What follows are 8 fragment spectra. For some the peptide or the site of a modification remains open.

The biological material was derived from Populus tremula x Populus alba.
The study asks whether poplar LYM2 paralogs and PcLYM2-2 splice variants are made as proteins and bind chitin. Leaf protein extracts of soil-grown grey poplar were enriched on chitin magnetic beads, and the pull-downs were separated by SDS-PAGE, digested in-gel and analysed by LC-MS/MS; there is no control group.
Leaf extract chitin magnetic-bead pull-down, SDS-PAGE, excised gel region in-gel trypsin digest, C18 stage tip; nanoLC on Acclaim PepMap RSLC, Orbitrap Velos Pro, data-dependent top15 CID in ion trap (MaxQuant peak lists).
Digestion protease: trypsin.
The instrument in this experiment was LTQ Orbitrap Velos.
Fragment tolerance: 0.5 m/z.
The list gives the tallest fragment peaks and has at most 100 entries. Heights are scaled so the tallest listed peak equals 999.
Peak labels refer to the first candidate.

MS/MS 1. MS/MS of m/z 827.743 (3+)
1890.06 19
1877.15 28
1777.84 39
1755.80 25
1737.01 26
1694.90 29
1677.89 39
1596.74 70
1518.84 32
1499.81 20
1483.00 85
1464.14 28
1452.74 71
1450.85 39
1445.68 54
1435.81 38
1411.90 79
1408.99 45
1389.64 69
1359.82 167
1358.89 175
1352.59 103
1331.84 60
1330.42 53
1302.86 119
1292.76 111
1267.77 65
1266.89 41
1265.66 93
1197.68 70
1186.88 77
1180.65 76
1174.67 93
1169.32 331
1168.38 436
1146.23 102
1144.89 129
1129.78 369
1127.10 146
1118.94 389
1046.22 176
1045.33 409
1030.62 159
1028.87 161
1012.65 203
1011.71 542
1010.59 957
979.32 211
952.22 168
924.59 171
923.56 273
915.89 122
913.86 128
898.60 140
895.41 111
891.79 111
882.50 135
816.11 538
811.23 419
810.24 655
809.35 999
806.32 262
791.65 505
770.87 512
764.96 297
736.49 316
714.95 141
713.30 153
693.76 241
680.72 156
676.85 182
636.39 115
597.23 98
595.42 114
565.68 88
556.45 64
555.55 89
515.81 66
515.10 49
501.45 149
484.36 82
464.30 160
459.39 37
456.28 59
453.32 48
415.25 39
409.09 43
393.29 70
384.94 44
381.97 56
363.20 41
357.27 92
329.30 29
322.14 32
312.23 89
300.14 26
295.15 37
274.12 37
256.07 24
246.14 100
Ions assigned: 393.29 y3 +FVK; 464.30 y4 +A; 923.56 y8; 1010.59 y9 +S; 1180.65 y11 +GI; 676.85 y13^2 +GD; 979.32 y19^2; 1028.87 y20^2 +V; 1030.62 b10; 1129.78 b11 +V; 565.68 b11^2; 1186.88 b12 +G; 1358.89 b14 +DG; 736.49 b15^2 +I; 895.41 b18^2 +SDD; 1890.06 b19 +T; 1045.33 b21^2 +QA; 1118.94 b22^2 +F; 1168.38 b23^2 +V; 924.59 y8 13C; 1011.71 y9 13C; 1359.82 b14 13C
Best hit: VLVNVDS[Formyl]FGAVGDGISDDTQAFVK (0.80)

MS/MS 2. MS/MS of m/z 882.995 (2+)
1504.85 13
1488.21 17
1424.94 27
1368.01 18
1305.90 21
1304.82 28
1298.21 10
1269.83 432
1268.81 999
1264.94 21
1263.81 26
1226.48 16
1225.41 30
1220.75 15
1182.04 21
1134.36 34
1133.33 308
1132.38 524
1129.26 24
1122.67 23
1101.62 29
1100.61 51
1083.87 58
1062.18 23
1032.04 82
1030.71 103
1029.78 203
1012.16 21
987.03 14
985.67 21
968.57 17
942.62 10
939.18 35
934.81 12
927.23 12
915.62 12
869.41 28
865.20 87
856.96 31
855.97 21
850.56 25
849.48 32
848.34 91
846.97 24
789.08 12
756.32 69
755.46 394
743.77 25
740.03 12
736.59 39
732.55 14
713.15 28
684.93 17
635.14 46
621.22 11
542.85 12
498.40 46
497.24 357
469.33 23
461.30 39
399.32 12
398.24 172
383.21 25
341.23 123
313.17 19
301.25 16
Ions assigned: 461.30 y4; 1029.78 y10; 1100.61 y11 +A; 1268.81 y13 +PA; 635.14 y13^2; 1424.94 y15 +GV; 713.15 y15^2; 341.23 b4; 398.24 b5 +G; 497.24 b6 +V; 736.59 b9 +PAA; 1304.82 b15; 1504.85 b17 +TV; 469.33 a6; 399.32 b5 13C; 498.40 b6 13C; 1030.71 y10 13C; 1101.62 y11 13C; 1269.83 y13 13C; 1305.90 b15 13C
Best hit: [Formyl]-VGGVGVPAAPSITAVTVNK (0.90)
Matched intensity: 54% | Order taken from the database: V1-V4, P7-A8, P10-V15, T16-V17, N18-K19

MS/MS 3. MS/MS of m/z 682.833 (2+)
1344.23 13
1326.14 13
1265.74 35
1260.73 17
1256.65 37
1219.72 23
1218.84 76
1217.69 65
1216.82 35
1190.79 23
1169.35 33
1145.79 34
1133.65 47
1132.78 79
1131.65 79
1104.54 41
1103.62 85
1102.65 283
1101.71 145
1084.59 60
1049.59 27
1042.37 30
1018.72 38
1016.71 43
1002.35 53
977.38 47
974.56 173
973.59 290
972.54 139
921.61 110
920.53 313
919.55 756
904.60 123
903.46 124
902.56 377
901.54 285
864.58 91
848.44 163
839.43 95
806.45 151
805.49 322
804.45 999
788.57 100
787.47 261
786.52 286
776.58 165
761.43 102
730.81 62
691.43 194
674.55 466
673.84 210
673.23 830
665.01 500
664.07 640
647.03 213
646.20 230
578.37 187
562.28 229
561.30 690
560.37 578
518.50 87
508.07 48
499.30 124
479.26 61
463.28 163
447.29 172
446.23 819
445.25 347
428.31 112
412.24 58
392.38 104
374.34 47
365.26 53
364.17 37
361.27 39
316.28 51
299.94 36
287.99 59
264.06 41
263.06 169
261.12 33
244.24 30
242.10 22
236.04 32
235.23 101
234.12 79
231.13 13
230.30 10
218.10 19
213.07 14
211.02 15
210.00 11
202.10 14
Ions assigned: 234.12 y2 +SK; 446.23 y4 +PN[Deamidated]; 561.30 y5 +D; 787.47 y7 +LL; 902.56 y8 +D; 973.59 y9 +A; 1102.65 y10 +E; 1265.74 y11 +Y; 392.38 b3 +VYE; 463.28 b4 +A; 578.37 b5 +D; 691.43 b6 +L; 804.45 b7 +L; 919.55 b8 +D; 1016.71 b9 +P; 1131.65 b10 +N[Deamidated]; 428.31 y4-H2O; 1084.59 y10-H2O; 374.34 b3-H2O; 445.25 b4-H2O; 560.37 b5-H2O; 786.52 b7-H2O; 901.54 b8-H2O; 235.23 a2; 673.84 precursor-H2O^2; 447.29 y4 13C; 562.28 y5 13C; 788.57 y7 13C; 805.49 b7 13C; 903.46 y8 13C; 920.53 b8 13C; 974.56 y9 13C; 1103.62 y10 13C
Best hit: VYEADLLDPN[Deamidated]SK (0.95)
Matched intensity: 60% | Order taken from the database: S11-K12

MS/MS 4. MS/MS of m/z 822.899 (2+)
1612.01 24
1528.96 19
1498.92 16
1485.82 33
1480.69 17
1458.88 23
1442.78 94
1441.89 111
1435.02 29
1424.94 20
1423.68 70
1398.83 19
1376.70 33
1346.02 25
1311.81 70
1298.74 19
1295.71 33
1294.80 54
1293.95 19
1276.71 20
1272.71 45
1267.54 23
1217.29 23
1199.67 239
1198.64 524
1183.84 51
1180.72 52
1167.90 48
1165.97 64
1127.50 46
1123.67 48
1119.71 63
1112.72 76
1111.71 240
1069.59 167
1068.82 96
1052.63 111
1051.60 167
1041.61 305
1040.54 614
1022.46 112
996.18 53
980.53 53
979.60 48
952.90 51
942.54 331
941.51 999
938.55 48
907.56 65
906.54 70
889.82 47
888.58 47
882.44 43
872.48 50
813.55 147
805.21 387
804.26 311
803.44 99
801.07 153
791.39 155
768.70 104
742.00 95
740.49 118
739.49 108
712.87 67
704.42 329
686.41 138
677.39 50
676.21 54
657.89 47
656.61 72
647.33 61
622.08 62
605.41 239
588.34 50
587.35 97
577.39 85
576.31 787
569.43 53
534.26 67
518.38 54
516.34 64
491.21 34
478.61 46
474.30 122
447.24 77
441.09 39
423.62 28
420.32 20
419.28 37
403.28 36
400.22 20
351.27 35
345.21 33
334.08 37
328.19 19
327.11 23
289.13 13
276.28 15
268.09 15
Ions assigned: 351.27 y3 +FGK; 576.31 y5 +PQ; 739.49 y6 +Y; 941.51 y8 +N[Deamidated]S; 1040.54 y9 +V; 1111.71 y10 +A; 1198.64 y11 +S; 1311.81 y12 +L; 656.61 y12^2; 1458.88 y13 +F; 447.24 b4; 534.26 b5 +S; 605.41 b6 +A; 704.42 b7 +V; 906.54 b9 +N[Deamidated]S; 1069.59 b10 +Y; 1441.89 b13 +PQF; 1180.72 y11-H2O; 516.34 b5-H2O; 587.35 b6-H2O; 686.41 b7-H2O; 888.58 b9-H2O; 1051.60 b10-H2O; 1276.71 b12-H2O; 1423.68 b13-H2O; 1480.69 b14-H2O; 419.28 a4; 791.39 a8; 942.54 y8 13C; 1041.61 y9 13C; 1052.63 b10-H2O 13C; 1112.72 y10 13C; 1199.67 y11 13C; 1442.78 b13 13C
Best hit: DAFLSAVN[Deamidated]SYPQFGK (0.98)
Matched intensity: 63% | Order taken from the database: D1-A2, N8-S9, P11-Q12, G14-K15

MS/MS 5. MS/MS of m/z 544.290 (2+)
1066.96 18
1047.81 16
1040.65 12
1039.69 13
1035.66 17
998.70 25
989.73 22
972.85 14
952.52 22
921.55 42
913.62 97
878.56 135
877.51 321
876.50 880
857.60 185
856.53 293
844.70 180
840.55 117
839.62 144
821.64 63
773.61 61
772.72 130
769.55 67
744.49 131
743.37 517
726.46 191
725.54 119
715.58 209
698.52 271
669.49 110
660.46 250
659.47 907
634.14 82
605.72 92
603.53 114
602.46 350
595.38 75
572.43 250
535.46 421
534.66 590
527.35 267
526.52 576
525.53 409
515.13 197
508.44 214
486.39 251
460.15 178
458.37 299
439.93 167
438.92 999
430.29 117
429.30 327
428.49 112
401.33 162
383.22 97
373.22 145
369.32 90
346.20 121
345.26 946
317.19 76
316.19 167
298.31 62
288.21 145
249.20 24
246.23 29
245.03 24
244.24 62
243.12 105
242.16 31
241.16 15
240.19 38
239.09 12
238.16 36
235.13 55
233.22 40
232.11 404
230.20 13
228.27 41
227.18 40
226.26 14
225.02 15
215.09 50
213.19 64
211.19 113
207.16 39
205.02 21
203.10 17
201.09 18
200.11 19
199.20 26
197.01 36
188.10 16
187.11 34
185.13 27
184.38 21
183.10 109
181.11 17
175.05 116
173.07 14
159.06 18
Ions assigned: 175.05 y1 +R; 288.21 y2 +I; 401.33 y3 +I; 602.46 y5 +SN; 715.58 y6 +I; 844.70 y7 +E; 373.22 b3 +AD[Carbamidomethyl]E; 486.39 b4 +I; 913.62 b8; 698.52 y6-NH3; 998.70 y8-H2O; 669.49 b6-H2O; 345.26 a3; 603.53 y5 13C
Best hit: AD[Carbamidomethyl]EISNIIR (0.25); [Carbamidomethyl]-ADEISNIIR (0.20)
These differ only in where the modification sits.

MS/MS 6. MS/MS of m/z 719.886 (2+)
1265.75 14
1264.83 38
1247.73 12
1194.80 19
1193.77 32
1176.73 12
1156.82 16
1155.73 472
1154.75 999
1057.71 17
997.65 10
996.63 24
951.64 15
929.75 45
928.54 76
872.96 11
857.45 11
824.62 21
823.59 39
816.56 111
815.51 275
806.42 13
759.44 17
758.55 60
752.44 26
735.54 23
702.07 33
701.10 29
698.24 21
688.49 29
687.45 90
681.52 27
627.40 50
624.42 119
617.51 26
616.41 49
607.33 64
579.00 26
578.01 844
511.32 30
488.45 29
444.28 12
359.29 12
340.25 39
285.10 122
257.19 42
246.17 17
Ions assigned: 359.29 y3 +LAR; 488.45 y4 +E; 616.41 y5 +Q; 687.45 y6 +A; 758.55 y7 +A; 815.51 y8 +G; 928.54 y9 +L; 1154.75 y11 +PE; 578.01 y11^2; 627.40 y12^2 +V; 285.10 b3 +[Carbamidomethyl]-AGV; 511.32 b5 +PE; 624.42 b6 +L; 681.52 b7 +G; 752.44 b8 +A; 823.59 b9 +A; 951.64 b10 +Q; 1193.77 b12 +EL; 1264.83 b13 +A; 1176.73 b12-NH3; 1247.73 b13-NH3; 257.19 a3; 617.51 y5 13C; 688.49 y6 13C; 759.44 y7 13C; 816.56 y8 13C; 824.62 b9 13C; 1155.73 y11 13C; 1194.80 b12 13C; 1265.75 b13 13C
Best hit: [Carbamidomethyl]-AGVPELGAAQELAR (0.70)

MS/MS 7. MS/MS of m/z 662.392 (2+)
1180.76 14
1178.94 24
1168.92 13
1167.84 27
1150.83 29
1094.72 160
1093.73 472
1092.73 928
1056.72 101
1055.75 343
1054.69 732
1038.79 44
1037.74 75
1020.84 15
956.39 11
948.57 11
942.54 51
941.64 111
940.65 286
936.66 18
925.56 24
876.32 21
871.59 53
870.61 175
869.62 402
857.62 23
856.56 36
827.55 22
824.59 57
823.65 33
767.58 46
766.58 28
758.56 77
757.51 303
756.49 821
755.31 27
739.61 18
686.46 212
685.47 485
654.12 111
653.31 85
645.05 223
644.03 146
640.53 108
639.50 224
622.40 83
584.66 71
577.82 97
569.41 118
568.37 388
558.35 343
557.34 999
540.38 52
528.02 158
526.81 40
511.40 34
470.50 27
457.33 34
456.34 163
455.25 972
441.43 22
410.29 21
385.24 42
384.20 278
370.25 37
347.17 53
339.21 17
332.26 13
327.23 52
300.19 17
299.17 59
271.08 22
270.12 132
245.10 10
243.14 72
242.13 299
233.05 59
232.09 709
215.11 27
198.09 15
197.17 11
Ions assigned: 232.09 y2 +GR; 347.17 y3 +D; 557.34 y5 +PI; 685.47 y6 +K; 756.49 y7 +A; 869.62 y8 +L; 940.65 y9 +A; 1054.69 y10 +N; 528.02 y10^2; 1167.84 y11 +I; 270.12 b2 +[Carbamidomethyl]-VI; 384.20 b3 +N; 455.25 b4 +A; 568.37 b5 +L; 639.50 b6 +A; 767.58 b7 +K; 1092.73 b10 +PID; 215.11 y2-NH3; 622.40 b6-NH3; 242.13 a2; 653.31 precursor-H2O^2; 385.24 b3 13C; 456.34 b4 13C; 558.35 y5 13C; 569.41 b5 13C; 640.53 b6 13C; 686.46 y6 13C; 757.51 y7 13C; 870.61 y8 13C; 941.64 y9 13C; 1055.75 y10 13C; 1093.73 b10 13C; 1168.92 y11 13C
Best hit: [Carbamidomethyl]-VINALAKPIDGR (0.90)
Matched intensity: 83% | Order taken from the database: P8-I9, G11-R12

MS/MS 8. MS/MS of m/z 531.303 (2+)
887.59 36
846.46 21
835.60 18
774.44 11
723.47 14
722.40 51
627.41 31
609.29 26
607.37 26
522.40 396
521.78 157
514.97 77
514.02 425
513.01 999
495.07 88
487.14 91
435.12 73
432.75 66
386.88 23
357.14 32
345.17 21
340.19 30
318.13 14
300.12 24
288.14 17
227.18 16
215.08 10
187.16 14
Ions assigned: 288.14 y2 +LR; 435.12 y3 +F; 607.37 y5 +TA; 722.40 y6 +D; 227.18 b2 +[Formyl]-VV; 340.19 b3 +L; 627.41 b6 +DTA; 774.44 b7 +F; 887.59 b8 +L; 609.29 b6-H2O; 522.40 precursor-H2O^2; 723.47 y6 13C
Best hit: [Formyl]-VVLDTAFLR (0.35); [Formyl]-VVLDTAFIR (0.35)
The sequence fits with Ile and with Leu.